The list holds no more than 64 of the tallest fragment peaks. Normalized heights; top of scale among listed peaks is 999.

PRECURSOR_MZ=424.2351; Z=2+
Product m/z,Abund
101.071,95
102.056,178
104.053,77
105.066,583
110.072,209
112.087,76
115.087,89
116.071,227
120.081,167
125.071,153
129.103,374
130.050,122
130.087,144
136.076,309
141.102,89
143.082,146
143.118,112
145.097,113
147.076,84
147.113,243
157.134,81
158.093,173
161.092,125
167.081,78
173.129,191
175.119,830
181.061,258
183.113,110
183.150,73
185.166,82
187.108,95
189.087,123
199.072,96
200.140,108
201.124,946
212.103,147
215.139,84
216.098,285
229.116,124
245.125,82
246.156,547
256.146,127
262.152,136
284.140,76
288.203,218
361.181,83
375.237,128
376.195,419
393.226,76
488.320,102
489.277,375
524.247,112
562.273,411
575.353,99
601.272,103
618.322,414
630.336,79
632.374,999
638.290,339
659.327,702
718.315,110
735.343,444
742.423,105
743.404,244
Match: SQEKLSR, 50%; or SQEKSLR, 5%; or something unlisted, 45%
Marked peaks (best match): [(632.374, "y5"), (175.119, "y1"), (216.098, "b2"), (743.404, "y6-NH3"), (102.056, "immonium E"), (158.093, "y1-NH3"), (262.152, "y2"), (375.237, "y3"), (742.423, "y6-H2O"), (199.072, "b2-NH3"), (101.071, "immonium Q"), (245.125, "y2-NH3"), (112.087, "immonium R-NH3")]

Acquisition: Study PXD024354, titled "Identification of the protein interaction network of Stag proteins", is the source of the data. The biological source of the sample is Homo sapiens. Conditions of this sample: strain: HCT116 RAD21-mAID-mClover OsTIR1; material: chromatin-bound protein immunoprecipitate. Cleavage enzyme: trypsin. The instrument was Q Exactive. These are deconvoluted peaks, so an ion of higher charge, the precursor included, can appear at its 1+ m/z.